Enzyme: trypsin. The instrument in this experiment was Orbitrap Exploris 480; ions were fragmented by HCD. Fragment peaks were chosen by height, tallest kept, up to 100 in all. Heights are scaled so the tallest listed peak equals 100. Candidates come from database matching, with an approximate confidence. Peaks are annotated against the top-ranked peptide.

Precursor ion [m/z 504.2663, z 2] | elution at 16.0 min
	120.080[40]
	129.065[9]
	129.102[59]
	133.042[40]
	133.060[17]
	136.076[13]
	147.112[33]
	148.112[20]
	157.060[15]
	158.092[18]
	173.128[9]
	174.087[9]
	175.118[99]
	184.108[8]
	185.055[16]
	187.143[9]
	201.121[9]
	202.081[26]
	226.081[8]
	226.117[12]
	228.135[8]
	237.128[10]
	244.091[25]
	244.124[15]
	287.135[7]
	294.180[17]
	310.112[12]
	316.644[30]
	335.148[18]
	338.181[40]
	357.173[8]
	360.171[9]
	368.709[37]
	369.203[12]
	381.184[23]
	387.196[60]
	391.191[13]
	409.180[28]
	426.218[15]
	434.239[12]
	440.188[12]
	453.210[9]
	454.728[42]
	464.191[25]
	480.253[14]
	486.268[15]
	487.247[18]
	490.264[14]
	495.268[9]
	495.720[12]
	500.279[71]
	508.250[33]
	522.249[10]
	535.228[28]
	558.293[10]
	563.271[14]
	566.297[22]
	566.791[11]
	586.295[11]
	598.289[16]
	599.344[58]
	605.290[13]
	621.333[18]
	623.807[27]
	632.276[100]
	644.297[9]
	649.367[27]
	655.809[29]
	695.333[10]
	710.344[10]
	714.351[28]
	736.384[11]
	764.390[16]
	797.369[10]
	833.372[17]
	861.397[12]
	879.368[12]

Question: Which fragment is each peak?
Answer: 129.102 = a2 | 158.092 = y1-NH3 | 175.118 = y1 | 244.124 = a3 | 310.112 = internal-GDH | 368.709 = y6++ | 381.184 = a4 | 387.196 = y3 | 409.180 = b4 | 426.218 = y7++ | 454.728 = y8++ | 480.253 = a5 | 495.268 = prec-H2O++ | 500.279 = y4 | 508.250 = b5 | 599.344 = y5 | 621.333 = b6

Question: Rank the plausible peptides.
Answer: VGDHVIPDR 0.99

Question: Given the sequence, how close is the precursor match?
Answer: Theoretical m/z = 504.2671, thus error = -1.5 ppm.

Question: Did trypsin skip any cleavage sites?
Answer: None present.